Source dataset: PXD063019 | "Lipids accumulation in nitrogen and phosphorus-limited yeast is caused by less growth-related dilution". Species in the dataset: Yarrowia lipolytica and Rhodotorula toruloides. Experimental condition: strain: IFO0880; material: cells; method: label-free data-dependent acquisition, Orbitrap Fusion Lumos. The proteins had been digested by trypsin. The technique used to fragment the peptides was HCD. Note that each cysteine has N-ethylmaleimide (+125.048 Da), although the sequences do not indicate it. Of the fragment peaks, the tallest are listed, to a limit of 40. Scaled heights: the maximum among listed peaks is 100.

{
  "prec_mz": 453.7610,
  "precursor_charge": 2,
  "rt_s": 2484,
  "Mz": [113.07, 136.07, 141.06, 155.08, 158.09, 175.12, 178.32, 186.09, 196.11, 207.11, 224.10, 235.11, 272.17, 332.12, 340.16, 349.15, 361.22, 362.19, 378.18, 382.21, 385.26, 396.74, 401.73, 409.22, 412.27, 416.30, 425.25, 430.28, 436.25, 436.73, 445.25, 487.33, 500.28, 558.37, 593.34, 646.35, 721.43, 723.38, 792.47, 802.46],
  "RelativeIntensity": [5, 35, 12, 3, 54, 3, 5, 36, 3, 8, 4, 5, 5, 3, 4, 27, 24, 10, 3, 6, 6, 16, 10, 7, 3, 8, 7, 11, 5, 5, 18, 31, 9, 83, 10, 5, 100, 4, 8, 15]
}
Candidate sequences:
- NAYAALRK - very strong
Mods: none
Mass error: -0.9 ppm
Bond coverage: 5 of 7
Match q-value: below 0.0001
Precursor neutral mass: 905.507 Da
Order not shown by the fragments: L6-K8
Annotation:
| m/z | ion |
|---|---|
| 721.43 | y6 |
| 558.37 | y5 |
| 158.09 | a2 |
| 186.09 | b2 |
| 136.07 | imm(Y) |
| 487.33 | y4 |
| 349.15 | b3 |
| 361.22 | y6²⁺ |
| 445.25 | prec-NH3²⁺ |
| 396.74 | y7²⁺ |
| 207.11 | internal-AY-CO |
| 792.47 | y7 |
| 416.30 | y3 |
| 235.11 | internal-AY |
| 332.12 | b3-NH3 |
| 412.27 | internal-AALR |